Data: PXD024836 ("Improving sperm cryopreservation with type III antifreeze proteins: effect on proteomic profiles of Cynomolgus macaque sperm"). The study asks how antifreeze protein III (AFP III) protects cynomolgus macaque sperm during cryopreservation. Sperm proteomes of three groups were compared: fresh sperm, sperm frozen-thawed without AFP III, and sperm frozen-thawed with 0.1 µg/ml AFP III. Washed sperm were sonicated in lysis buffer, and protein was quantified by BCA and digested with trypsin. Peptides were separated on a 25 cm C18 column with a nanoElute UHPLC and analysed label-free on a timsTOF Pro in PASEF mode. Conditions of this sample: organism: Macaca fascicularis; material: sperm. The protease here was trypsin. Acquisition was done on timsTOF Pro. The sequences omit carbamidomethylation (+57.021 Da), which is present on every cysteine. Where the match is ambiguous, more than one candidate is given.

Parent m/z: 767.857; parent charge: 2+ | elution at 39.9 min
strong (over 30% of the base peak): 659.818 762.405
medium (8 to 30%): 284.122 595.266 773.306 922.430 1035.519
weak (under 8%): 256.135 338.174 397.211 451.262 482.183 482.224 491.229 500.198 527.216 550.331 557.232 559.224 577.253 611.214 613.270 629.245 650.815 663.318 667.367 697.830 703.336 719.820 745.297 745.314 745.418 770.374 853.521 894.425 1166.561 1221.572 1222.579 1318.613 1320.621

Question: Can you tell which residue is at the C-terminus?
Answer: Arginine, i.e. R.

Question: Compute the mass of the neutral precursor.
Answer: The expression (m/z − 1.00728) × 2 evaluates to 1533.699 Da.

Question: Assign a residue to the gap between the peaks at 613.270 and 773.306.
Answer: Here the gap is 160.036, a match for cysteine (C) with carbamidomethylation with its residue mass of 160.031.

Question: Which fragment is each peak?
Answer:
| m/z | ion |
|---|---|
| 659.818 | y11(2+) |
| 762.405 | y6 |
| 922.430 | y7 |
| 1035.519 | y8 |
| 773.306 | b7 |
| 284.122 | internal PGE |
| 595.266 | b6-18 |
| 482.183 | b5-18 |
| 550.331 | y4 |
| 557.232 | internal PGELC |
| 650.815 | y11-18(2+) |
| 338.174 | y2 |
| 1222.579 | y10 isotope |
| 500.198 | b5 |
| 613.270 | b6 |
| 1221.572 | y10 |
| 703.336 | y12(2+) |
| 1318.613 | y11 |
| 451.262 | y3 |
| 745.314 | a7 |

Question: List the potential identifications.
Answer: ESPGELCPDVLYR, probability 99%

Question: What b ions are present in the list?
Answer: b5, b6 and b7.